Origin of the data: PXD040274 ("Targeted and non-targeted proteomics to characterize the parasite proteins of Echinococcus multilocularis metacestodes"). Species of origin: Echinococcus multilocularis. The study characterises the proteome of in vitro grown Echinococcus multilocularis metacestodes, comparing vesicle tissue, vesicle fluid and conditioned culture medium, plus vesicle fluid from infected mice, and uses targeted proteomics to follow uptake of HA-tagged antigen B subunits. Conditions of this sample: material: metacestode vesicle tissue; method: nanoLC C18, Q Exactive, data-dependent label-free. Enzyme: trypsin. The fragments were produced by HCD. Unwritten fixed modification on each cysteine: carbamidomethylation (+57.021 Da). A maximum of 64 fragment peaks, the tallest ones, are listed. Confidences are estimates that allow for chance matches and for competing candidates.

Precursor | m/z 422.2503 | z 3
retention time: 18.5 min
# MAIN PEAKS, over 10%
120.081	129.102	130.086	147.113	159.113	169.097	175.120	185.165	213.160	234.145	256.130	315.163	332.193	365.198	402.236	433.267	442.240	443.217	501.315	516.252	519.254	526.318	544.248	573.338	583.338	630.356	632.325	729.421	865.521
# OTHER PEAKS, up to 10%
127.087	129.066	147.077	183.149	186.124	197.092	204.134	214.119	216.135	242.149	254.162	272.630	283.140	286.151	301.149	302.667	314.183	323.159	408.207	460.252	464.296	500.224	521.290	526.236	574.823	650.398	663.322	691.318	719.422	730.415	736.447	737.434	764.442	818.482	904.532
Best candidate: VNSVPRPIPASK
Assignment confidence: 99%
Lower-ranked matches: nothing close
Matched intensity: 30%
Cleavages seen: 7 of 11
Source protein: Transmembrane 9 superfamily member (EmuJ_000042800, A0A087VWY3)
Protein positions: 380-391
Precursor neutral mass: 1263.729 Da
Order taken from the database: P5-I8, P9-A10
What each peak is:
147.113: y1
234.145: y2
402.236: y4
865.521: y8
433.267: y8^2
526.318: y10^2
583.338: y11^2
214.119: b2
301.149: b3
129.102: y1-H2O
130.086: y1-NH3
216.135: y2-H2O
574.823: y11-NH3^2
197.092: b2-NH3
283.140: b3-H2O
186.124: a2
256.130: PAS internal
464.296: PRPI internal
Looks chimeric with: DRGNTFLQQGK [z=3] - y2 204.134, y3 332.193, y4 460.252, b5 544.248, y5 573.338, b6 691.318